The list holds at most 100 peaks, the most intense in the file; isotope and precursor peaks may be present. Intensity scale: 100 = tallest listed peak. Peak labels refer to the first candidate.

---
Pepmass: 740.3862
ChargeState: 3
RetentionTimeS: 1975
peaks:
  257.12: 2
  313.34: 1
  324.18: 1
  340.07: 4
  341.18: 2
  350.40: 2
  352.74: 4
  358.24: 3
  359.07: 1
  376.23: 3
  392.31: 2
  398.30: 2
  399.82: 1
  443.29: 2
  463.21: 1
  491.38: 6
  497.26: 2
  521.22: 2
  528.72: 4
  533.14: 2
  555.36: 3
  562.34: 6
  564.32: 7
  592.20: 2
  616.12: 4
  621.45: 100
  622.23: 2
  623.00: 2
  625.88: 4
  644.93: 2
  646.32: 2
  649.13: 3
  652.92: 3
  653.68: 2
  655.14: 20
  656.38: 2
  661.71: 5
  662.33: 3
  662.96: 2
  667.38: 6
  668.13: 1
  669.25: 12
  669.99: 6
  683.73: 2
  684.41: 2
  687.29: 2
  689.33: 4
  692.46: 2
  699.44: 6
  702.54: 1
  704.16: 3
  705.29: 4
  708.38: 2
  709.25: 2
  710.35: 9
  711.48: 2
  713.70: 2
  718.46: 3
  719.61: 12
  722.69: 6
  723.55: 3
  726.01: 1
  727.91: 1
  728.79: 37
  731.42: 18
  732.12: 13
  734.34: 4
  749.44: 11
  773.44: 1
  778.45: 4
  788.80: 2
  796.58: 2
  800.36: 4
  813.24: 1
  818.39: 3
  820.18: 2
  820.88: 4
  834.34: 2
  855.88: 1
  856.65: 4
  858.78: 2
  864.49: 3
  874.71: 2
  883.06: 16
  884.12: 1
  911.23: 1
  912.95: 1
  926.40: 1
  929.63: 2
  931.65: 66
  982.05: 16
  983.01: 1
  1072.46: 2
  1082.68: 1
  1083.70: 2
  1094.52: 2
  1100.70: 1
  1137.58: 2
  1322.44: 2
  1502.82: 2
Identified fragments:
376.23  y1 +K(tmt)
491.38  y2 +D
562.34  y3 +A
699.44  y4 +H
564.32  y9++
669.25  y11++ +PL
749.44  y12++ +C(cam)
883.06  y15++ +PGL
931.65  y16++ +P
982.05  y17++ +T
655.14  y17+++
358.24  b3 +QQT
864.49  b8-H2O
Assignment: QQTPPGLC(cam)PLAGNSVHADK(tmt) 0.99
Mods: carbamidomethylation on C8 and a TMT 6/10/11-plex tag on K19 | Chemical formula: C92[13C]4H156N27[15N]O30S | Calculated monoisotopic mass: 2218.1367 Da | Precursor error: +0.0 ppm | Share of listed intensity explained: 31% | Bond coverage: 10 of 18 | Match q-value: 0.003 | Order not fixed by the main ion series: P5-L7, P9-L10, A11-V15

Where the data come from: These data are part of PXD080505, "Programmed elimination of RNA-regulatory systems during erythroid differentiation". Species in the dataset: Homo sapiens and Mus musculus. Digestion: trypsin. The peptide ions were fragmented by CID. Fragments were measured at unit resolution, so match them within 0.5 m/z.